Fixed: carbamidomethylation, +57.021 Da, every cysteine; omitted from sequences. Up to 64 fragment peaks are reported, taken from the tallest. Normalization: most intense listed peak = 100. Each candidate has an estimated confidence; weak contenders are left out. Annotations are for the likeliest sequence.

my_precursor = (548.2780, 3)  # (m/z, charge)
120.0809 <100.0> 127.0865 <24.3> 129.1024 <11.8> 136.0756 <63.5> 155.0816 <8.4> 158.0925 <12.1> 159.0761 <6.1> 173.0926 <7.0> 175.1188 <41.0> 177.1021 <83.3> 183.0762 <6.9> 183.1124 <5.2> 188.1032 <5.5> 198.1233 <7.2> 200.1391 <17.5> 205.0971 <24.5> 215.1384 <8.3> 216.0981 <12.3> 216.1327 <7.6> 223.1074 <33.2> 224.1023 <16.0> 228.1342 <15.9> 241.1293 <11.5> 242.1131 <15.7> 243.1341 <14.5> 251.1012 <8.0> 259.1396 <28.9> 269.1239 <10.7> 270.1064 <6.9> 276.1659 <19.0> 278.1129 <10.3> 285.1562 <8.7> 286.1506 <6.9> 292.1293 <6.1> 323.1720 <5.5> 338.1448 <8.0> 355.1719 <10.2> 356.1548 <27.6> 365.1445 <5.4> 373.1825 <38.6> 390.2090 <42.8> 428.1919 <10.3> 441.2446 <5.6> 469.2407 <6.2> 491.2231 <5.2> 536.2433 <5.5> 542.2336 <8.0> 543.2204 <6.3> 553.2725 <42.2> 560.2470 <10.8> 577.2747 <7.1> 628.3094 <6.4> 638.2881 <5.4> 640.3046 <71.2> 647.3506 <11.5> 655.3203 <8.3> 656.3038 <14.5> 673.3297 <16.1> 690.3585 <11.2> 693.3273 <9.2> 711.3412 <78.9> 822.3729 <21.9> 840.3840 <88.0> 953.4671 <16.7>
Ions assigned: imm(F) at 120.0809, imm(Y) at 136.0756, y1-NH3 at 158.0925, int(AS) at 159.0761, y1 at 175.1188, a2 at 177.1021, int(NT-CO) at 188.1032, int(NI-CO) at 200.1391, b2 at 205.0971, int(LE-CO) at 215.1384, int(NT) at 216.0981, int(SY-CO) at 223.1074, int(NI) at 228.1342, int(LE) at 243.1341, int(SY) at 251.1012, y2-NH3 at 259.1396, y2 at 276.1659, int(YN) at 278.1129, int(K(+43.01)N) at 286.1506, b3 at 292.1293, int(SYN) at 365.1445, y3-NH3 at 373.1825, y3 at 390.2090, y4-NH3 at 536.2433, y4 at 553.2725, b5-NH3 at 560.2470, b5 at 577.2747, y5 at 640.3046, b6-NH3 at 673.3297, b6 at 690.3585, y6-H2O at 693.3273, y6 at 711.3412, y7-H2O at 822.3729, y7 at 840.3840, y8 at 953.4671
First choice: GFSK(+43.01)NILEASYNTR
Probability: 90%
Modified residues: carbamylation on K4
Chemical formula: C71H111N21O24
Precursor mass error: +0.7 ppm
Backbone bonds with an ion: 11 of 13
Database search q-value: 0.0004
Neutral mass: 1641.812 Da

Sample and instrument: Protein cleavage by trypsin. Fragmented using HCD.